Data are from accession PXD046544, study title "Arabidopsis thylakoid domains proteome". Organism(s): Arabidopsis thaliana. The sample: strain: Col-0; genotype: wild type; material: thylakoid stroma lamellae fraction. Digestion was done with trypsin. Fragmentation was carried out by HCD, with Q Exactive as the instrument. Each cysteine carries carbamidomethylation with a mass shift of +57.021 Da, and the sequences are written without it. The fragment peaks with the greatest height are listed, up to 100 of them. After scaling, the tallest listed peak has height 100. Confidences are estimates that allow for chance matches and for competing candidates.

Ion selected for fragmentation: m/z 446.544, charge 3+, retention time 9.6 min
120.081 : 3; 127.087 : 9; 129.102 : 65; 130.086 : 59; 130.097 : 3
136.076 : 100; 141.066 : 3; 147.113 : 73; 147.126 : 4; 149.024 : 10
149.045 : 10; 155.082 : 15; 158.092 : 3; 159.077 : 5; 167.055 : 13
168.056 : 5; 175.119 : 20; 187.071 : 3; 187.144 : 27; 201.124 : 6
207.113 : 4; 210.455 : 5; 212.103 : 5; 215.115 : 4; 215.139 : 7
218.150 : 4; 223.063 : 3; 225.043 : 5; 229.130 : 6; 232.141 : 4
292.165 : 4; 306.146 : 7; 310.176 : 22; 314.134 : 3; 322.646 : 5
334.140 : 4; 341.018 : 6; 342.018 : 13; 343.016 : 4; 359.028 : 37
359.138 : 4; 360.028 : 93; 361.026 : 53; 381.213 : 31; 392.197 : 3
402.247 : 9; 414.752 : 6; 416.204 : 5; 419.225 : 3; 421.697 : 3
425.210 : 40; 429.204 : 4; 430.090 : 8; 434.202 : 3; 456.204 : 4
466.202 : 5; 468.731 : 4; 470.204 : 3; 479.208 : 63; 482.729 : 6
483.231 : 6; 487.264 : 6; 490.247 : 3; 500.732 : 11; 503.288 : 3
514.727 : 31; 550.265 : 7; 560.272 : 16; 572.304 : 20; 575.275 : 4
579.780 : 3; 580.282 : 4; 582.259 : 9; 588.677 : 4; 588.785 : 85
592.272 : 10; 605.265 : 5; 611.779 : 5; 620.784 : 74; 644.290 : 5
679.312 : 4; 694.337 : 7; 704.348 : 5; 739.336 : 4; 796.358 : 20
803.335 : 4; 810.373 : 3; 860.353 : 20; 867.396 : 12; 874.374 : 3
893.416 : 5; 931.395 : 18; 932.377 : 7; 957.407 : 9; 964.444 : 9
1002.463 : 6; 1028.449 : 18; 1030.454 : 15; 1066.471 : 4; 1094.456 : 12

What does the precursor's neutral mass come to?
The calculation (m/z − 1.00728) × 3 returns 1336.610 Da.

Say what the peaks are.
127.09	a2
129.10	y1-H2O
130.09	y1-NH3
136.08	Y immonium
147.11	y1
155.08	b2
212.10	b3
292.17	y2-H2O
310.18	y2
314.13	b6-NH3++
322.65	b6++
359.14	b4
381.21	y3
421.70	b8++
425.21	prec-CH4SO+++
470.20	b9-H2O++
479.21	b9++
490.25	y8++
514.73	b10++
560.27	y10-CH4SO++
580.28	b6-CH4SO
588.79	y11-CH4SO++
592.27	y10++
611.78	y11-H2O++
620.78	y11++
694.34	y6
893.42	b9-CH4SO
957.41	b9
964.44	b10-CH4SO
1028.45	b10

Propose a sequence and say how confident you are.
  PGGM[Oxidation]ERPTDAYK: 99%

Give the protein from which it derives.
Protein TIC 62, chloroplastic (TIC62, Q8H0U5), residues 253 to 264; the same sequence is also encoded elsewhere (other genes: 4).

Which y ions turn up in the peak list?
y1, y2, y3, y6, y8, y10 and y11.

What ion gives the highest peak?
The peak at m/z 136.076 comes from Y immonium, that is, the immonium ion of tyrosine.

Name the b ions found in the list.
b2, b3, b4, b6, b8, b9 and b10.